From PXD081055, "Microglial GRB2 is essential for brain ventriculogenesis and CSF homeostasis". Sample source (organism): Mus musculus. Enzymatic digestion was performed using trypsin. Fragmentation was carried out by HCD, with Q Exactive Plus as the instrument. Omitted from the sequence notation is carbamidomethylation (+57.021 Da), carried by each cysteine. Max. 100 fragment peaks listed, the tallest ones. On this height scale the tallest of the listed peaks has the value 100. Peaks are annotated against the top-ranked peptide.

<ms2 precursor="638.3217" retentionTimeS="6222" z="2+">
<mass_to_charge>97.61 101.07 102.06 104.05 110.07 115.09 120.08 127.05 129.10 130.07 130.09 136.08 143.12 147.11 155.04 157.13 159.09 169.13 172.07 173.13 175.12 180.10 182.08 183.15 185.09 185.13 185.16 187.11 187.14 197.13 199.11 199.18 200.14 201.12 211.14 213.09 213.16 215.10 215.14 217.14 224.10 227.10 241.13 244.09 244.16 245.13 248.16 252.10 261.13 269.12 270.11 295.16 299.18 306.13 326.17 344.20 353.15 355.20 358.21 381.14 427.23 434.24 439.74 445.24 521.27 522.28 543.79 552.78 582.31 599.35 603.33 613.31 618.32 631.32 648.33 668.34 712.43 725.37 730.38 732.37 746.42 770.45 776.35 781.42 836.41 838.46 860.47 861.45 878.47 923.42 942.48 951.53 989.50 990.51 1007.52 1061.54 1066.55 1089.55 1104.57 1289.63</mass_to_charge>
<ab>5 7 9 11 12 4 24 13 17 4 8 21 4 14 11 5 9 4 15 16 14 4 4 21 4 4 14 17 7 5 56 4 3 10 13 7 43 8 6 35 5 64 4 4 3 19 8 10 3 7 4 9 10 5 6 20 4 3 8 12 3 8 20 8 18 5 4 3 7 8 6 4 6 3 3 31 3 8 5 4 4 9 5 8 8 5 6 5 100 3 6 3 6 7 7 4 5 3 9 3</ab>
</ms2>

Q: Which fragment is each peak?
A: y1 +K (147.11) | y2 +T (248.16) | y3 +W (434.24) | y4 +S (521.27) | y5 +F (668.34) | y6 +I (781.42) | y7 +P (878.47) | y7 2+ (439.74) | y8 +E (1007.52) | y9 +P (1104.57) | b2 +GN (172.07) | b3 +P (269.12) | y1-H2O (129.10) | y1-NH3 (130.09) | y7-H2O (860.47) | y7-NH3 (861.45) | y8-H2O (989.50) | y9-H2O 2+ (543.79) | b2-NH3 (155.04) | b3-NH3 (252.10) | b4-NH3 (381.14) | a3 (241.13) | internal PIF (358.21) | internal PIFS (445.24) | internal PIFSW (631.32) | internal PIFSWT (732.37) | imm. E (102.06) | imm. F (120.08) | imm. W (159.09) | y8-H2O isotope (990.51)

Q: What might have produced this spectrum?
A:
  GNPEPIFSWTK (prob. 99%)

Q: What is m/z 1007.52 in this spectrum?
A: mz=1007.52; ion=y8; description=the last 8 residues (EPIFSWTK), charge 1+

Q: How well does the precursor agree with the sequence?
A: By calculation the m/z is 638.3220, which means an error of -0.5 ppm.

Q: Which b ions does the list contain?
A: b2 and b3.